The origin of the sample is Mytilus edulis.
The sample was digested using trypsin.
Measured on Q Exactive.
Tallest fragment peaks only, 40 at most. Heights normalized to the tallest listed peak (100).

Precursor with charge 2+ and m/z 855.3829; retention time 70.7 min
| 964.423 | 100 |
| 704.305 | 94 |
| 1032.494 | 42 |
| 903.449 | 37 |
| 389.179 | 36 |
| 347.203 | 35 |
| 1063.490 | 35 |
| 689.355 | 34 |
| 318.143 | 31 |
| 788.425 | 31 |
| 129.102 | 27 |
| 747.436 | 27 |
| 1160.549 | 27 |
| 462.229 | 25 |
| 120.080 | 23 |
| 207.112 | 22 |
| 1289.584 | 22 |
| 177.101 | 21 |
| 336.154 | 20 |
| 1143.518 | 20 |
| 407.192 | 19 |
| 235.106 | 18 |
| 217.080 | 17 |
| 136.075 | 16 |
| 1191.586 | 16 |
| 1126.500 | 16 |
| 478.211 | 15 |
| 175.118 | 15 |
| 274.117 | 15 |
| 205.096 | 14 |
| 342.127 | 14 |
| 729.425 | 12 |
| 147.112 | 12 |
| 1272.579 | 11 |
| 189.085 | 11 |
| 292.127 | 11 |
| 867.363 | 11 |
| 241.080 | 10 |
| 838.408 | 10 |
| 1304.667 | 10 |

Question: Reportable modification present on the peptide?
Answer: Nope.

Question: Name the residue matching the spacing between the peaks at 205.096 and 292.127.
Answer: Subtraction gives 87.031, which matches the residue mass of serine (S) (87.032).

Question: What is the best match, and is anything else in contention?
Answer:
  GFSEEQEDVNIDATR	very strong

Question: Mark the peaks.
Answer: 175.118: y1 | 347.203: y3 | 462.229: y4 | 689.355: y6 | 788.425: y7 | 903.449: y8 | 1032.494: y9 | 1160.549: y10 | 1289.584: y11 | 205.096: b2 | 292.127: b3 | 1143.518: y10-NH3 | 1272.579: y11-NH3 | 274.117: b3-H2O | 177.101: a2 | 120.080: immonium F
Probably mixed in: AYTALKVPYPEDSEK, charge 2, m/z 855.93; its peaks: 147.112: y1 | 235.106: b2 | 336.154: b3 | 407.192: b4 | 478.211: y4 | 704.305: y6 | 747.436: b7 | 964.423: y8 | 1063.490: y9 | 1191.586: y10 | 1304.667: y11